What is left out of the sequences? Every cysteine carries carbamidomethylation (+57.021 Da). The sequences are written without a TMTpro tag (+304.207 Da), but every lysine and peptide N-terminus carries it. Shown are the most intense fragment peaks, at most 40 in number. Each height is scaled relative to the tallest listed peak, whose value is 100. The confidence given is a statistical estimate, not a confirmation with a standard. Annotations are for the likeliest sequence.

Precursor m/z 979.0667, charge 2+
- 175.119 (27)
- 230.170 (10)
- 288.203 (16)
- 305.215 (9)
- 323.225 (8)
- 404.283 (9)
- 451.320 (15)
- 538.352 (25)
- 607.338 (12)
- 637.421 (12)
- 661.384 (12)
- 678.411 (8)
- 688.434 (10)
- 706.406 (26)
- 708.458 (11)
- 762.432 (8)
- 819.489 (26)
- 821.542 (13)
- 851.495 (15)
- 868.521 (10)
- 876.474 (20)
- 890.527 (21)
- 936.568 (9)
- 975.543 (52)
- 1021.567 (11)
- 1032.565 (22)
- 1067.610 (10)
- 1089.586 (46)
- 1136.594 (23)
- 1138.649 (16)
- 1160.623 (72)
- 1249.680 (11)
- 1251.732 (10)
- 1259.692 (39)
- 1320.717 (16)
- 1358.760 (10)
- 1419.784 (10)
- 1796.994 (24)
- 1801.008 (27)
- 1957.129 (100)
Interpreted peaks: {"parent": 1957.13, "b4": 706.41, "b5": 819.49, "y2": 538.35, "b8": 1136.59, "b6": 890.53, "b10": 1320.72, "y8": 1138.65, "y1": 451.32, "y5": 821.54, "b3": 607.34, "y3": 637.42, "b7": 1021.57, "b9": 1249.68, "y4": 708.46, "y9": 1251.73, "y7": 1067.61, "b11": 1419.78, "cleaved tag": 305.22, "y6": 936.57, "a4": 678.41}
Potential peptides:
1) TNSVIAMDLAVSK [0.99]
Modifications: only the fixed ones
Precursor mass error: -1.1 ppm
Order not fixed by the main ion series: T1-S3

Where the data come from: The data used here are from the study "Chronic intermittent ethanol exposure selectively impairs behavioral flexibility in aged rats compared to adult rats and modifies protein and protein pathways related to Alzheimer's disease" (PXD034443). The sample was obtained from Rattus norvegicus. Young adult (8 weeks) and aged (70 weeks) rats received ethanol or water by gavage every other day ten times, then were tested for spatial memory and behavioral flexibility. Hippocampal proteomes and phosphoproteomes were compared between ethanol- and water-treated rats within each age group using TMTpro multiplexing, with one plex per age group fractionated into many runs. Peptides were generated by digestion with trypsin. The measurements were made on Q Exactive HF.